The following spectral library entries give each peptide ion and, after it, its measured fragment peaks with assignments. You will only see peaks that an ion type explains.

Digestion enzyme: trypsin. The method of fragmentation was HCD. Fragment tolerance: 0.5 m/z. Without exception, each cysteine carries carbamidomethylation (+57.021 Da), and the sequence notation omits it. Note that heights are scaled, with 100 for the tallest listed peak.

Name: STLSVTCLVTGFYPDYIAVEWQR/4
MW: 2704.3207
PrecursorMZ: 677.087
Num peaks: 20
159.09 8 imm(W)
171.00 8 b2-H2O
175.08 12 y1
188.99 11 b2
284.15 10 b3-H2O
303.09 8 y2
371.08 9 b4-H2O
375.12 8 b7(2+)
560.13 9 b11(2+)
618.22 38 y4
717.24 55 y5
718.25 17 y5 13C
788.35 100 y6
789.30 24 y6 13C
901.48 23 y7
1064.51 31 y8
1065.34 15 y8 13C
1179.53 14 y9
1276.54 56 y10
1277.51 16 y10 13C
ID confidence: very high

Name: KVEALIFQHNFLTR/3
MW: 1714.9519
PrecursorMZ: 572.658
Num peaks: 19
175.05 25 y1
276.15 17 y2
389.25 21 y3
394.15 19 y6(2+) or b10(3+)
531.64 26 y8(2+)
536.25 25 y4
541.17 10 b5
650.31 64 y5
651.29 9 y5 13C
654.35 15 b6
787.42 100 y6
788.45 9 y6 13C
915.44 38 y7
916.42 14 y7 13C
1045.52 16 y8-NH3
1062.45 83 y8
1063.47 40 y8 13C
1175.63 43 y9
1176.59 15 y9 13C
ID confidence: very high

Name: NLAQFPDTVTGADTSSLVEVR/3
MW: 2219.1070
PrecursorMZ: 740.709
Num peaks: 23
175.07 35 y1
200.09 100 a2
211.04 13 b2-NH3
228.08 29 b2
274.10 33 y2
282.07 23 b3-NH3
299.02 21 b3
403.08 24 y3
502.23 24 y4
574.09 13 b5
671.24 13 b6
702.39 70 y6
789.30 34 y7
870.37 12 b8-NH3
890.48 60 y8
968.43 12 b9-H2O
1005.41 68 y9
1076.56 17 y10
1087.61 13 b10
1133.46 67 y11
1134.54 14 y11 13C
1234.55 61 y12
1235.56 28 y12 13C
ID confidence: very high

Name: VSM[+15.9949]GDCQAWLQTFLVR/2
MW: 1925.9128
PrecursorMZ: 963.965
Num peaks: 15
175.11 89 y1
274.09 21 y2
316.10 29 b3-H2O
370.20 23 y3-NH3
387.20 43 y3
534.18 26 y4
635.37 68 y5
763.38 100 y6
876.48 96 y7
1062.60 92 y8
1133.59 73 y9
1164.44 21 b10
1261.66 20 y10
1393.64 23 b12
1421.66 32 y11
ID confidence: very high

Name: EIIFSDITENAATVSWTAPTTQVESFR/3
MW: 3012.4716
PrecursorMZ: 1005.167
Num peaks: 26
159.09 22 imm(W)
215.13 13 a2
243.08 25 b2
338.13 7 b3-H2O
356.20 12 b3
409.28 6 y3
503.12 4 b4
538.10 7 y4
637.13 5 y5
705.32 6 b6
866.41 11 y7
867.46 5 y7 13C
967.38 8 y8
1046.44 8 y9-H2O
1048.39 5 b9
1064.42 100 y9
1117.58 5 y10-H2O
1135.52 32 y10
1233.52 6 b11
1236.58 39 y11
1237.52 19 y11 13C
1422.61 14 y12
1423.63 9 y12 13C
1509.66 20 y13
1510.60 7 y13 13C
1608.70 5 y14
ID confidence: very high

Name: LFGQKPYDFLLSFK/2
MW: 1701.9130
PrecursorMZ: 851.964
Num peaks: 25
147.16 23 y1
233.13 60 a2
261.10 53 b2
294.11 25 y2
318.24 12 b3
381.17 36 y3
418.21 6 a4
446.19 11 b4
494.22 23 y4
565.20 6 y9(2+)
574.22 6 b5
607.27 12 y5
754.37 21 y6
755.38 5 y6 13C
869.33 6 y7
949.45 16 b8
950.42 6 b8 13C
1032.49 10 y8
1096.50 18 b9
1097.47 6 b9 13C
1129.53 100 y9
1130.58 32 y9 13C
1209.53 10 b10
1257.65 9 y10
1442.73 8 y12
ID confidence: very high